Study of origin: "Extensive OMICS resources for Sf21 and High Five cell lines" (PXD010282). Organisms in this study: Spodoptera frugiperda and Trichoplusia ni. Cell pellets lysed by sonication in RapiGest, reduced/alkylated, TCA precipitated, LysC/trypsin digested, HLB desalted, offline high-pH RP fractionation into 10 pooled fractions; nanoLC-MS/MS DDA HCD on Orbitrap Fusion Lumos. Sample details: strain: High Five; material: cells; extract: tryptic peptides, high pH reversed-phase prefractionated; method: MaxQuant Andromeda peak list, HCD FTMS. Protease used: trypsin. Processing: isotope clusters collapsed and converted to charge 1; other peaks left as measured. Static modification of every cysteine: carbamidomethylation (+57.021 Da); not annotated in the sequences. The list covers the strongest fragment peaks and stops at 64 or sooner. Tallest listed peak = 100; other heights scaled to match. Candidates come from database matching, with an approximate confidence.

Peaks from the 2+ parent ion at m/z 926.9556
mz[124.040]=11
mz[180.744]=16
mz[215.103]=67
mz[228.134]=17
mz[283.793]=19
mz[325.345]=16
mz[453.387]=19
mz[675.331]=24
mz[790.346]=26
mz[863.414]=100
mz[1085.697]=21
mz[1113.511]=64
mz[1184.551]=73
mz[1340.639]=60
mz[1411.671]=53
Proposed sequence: DVVQAGVASHVDGQDEVK (prob. 90%)
PTMs: none | Chemical formula: C77H125N23O30 | Backbone bonds with an ion: 7 of 17 | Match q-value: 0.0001
What each peak is: 215.10 b2, 228.13 int(VQ), 675.33 y6, 790.35 y7, 1113.51 y10, 1184.55 y11, 1340.64 y13, 1411.67 y14